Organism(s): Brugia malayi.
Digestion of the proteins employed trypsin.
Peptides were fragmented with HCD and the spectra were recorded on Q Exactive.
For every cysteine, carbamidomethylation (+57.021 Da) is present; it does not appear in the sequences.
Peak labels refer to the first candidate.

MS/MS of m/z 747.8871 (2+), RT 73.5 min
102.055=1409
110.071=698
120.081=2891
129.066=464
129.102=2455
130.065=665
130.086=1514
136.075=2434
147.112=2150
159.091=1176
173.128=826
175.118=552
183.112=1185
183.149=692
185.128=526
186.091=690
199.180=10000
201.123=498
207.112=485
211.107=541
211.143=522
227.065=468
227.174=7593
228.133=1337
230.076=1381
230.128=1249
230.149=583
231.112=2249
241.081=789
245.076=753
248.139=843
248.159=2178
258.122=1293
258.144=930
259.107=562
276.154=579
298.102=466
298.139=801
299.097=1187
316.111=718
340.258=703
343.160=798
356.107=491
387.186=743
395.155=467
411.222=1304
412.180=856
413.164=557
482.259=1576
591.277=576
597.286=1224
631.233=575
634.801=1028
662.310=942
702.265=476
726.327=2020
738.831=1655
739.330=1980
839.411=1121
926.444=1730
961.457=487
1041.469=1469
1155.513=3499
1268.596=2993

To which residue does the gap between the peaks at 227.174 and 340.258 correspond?
gap=113.084; residue=leucine or isoleucine (L/I); residue mass=113.084

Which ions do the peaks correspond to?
[(199.180, "a2"), (227.174, "b2"), (1155.513, "y10"), (1268.596, "y11"), (129.102, "y1-18"), (136.075, "imm(Y)"), (248.159, "y2"), (147.112, "y1"), (726.327, "y6"), (926.444, "y8"), (482.259, "y4"), (130.086, "y1-17"), (1041.469, "y9"), (102.055, "imm(E)"), (230.076, "ND internal"), (228.133, "LN internal"), (411.222, "y3"), (597.286, "y5"), (183.112, "SI-18 internal"), (839.411, "y7"), (634.801, "y11^2"), (173.128, "SI-28 internal"), (343.160, "LND internal"), (245.076, "ED internal"), (316.111, "EDA internal"), (340.258, "b3"), (230.149, "y2-18"), (201.123, "SI internal"), (227.065, "ED-18 internal"), (298.102, "EDA-18 internal")]

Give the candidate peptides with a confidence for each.
ILLNDSIEDAYTK (prob. 0.99)

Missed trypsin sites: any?
Missed sites: 0.

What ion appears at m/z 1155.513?
m/z 1155.513 is due to y10, that is, the last 10 residues (NDSIEDAYTK), charge 1+.

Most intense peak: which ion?
At m/z 199.180: a2, corresponding to the first 2 residues (IL), charge 1+, minus CO.

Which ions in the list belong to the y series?
y1, y2, y3, y4, y5, y6, y7, y8, y9, y10 and y11.